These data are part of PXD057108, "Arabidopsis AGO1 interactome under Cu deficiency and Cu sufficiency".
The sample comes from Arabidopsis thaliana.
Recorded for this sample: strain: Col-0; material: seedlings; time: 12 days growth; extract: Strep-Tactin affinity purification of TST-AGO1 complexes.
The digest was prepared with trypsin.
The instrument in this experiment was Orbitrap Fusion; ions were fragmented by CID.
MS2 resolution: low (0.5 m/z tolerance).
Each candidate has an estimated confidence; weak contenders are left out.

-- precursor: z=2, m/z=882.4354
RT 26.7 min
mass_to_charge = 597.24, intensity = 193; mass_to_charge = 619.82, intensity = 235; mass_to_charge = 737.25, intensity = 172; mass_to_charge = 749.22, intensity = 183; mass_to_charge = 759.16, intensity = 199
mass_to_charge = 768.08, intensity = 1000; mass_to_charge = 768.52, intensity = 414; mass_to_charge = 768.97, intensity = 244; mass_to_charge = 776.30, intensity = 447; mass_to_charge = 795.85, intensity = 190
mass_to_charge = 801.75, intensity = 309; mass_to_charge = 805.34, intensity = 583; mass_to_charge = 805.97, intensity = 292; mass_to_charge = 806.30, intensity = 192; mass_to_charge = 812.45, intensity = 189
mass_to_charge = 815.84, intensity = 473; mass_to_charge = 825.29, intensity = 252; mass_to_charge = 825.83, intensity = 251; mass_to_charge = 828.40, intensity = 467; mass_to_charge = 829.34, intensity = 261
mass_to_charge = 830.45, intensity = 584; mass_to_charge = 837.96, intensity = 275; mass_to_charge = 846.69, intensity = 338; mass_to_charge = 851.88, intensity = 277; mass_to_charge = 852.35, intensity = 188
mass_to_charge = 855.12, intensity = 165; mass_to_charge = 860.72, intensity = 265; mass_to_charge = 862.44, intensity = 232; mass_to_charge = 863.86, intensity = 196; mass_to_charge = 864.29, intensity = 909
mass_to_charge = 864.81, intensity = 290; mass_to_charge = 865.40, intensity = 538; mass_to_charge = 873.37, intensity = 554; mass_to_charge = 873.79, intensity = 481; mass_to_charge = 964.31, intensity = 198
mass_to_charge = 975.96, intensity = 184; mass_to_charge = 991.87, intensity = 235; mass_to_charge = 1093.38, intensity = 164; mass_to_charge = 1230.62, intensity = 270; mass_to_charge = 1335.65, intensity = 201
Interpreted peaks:
776.30 → y13^2+
873.37 → parent-18^2+
964.31 → y8
1093.38 → y9
1230.62 → b11
1335.65 → y11
Putative peptide: VLSENKEDLSDC(cam)AKR
Probability: 0.90
Molecular formula: C71H122N22O28S
Monoisotopic mass: 1762.8520 Da
Matched intensity: 14%
Bond coverage: 5 of 14